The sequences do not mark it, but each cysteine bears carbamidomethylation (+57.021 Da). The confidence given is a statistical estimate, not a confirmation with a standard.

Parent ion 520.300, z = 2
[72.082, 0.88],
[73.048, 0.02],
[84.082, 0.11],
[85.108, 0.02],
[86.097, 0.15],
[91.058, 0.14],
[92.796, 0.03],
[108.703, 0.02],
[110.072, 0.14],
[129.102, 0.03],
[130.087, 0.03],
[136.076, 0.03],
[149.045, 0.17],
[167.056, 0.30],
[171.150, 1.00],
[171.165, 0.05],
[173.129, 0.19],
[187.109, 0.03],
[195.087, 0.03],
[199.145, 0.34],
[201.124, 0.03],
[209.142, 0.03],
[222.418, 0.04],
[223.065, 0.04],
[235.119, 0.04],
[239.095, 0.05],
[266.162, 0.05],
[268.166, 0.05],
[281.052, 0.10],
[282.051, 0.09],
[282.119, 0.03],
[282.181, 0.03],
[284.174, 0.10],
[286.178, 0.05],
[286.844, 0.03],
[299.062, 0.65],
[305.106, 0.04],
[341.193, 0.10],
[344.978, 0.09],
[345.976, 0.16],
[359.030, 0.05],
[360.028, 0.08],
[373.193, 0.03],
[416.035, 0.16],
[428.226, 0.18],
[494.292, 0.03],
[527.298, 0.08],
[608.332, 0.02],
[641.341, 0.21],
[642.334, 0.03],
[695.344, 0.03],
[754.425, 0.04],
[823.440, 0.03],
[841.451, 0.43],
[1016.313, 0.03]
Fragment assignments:
y2 +HK 284.174
y3 +G 341.193
y4 +S 428.226
y5 +V 527.298
y6 +N 641.341
y7 +I 754.425
y8 +S 841.451
b2 +VV 199.145
b3 +S 286.178
y1-H2O 129.102
y1-NH3 130.087
y2-H2O 266.162
y8-H2O 823.440
b3-H2O 268.166
a2 171.150
internal SI-CO 173.129
internal VS 187.109
internal SI 201.124
internal SGH 282.119
imm. V 72.082
imm. K-NH3 84.082
imm. L/I 86.097
imm. H 110.072
Best hit: VVSINVSGHK, probability 99%
Theoretical neutral mass: 1038.5822 Da
Matched intensity: 62%
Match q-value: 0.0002
Species: Sordaria macrospora
Precursor neutral mass: 1038.585 Da

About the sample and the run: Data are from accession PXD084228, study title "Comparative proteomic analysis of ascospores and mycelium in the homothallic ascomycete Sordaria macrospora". The material is from Sordaria macrospora. The sample: genotype: wild type; medium: SWG medium. The proteins underwent trypsin digestion. Spectra from Q Exactive HF, fragmentation method HCD.